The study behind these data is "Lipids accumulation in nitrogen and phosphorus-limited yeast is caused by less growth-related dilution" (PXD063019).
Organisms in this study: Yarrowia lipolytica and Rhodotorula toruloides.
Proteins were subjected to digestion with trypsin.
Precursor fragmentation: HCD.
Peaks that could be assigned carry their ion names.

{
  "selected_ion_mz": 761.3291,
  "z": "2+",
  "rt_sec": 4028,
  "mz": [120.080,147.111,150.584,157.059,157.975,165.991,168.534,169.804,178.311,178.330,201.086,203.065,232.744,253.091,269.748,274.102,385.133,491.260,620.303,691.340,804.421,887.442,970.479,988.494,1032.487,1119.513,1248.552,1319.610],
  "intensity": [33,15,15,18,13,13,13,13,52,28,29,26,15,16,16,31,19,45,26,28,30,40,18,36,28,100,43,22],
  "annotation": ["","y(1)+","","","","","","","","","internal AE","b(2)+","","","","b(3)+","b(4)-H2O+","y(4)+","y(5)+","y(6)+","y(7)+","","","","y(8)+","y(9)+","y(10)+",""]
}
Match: SDAESC[Nethylmaleimide]LAEWGTK
Assignment confidence: secure, 99%
PTMs: N-ethylmaleimide on C6
Formula: C64H96N16O25S
Mass error: -1.1 ppm
Explained intensity: 54%
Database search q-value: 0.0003
Precursor neutral mass: 1520.644 Da
Order not fixed by the main ion series: S1-D2, W10-T12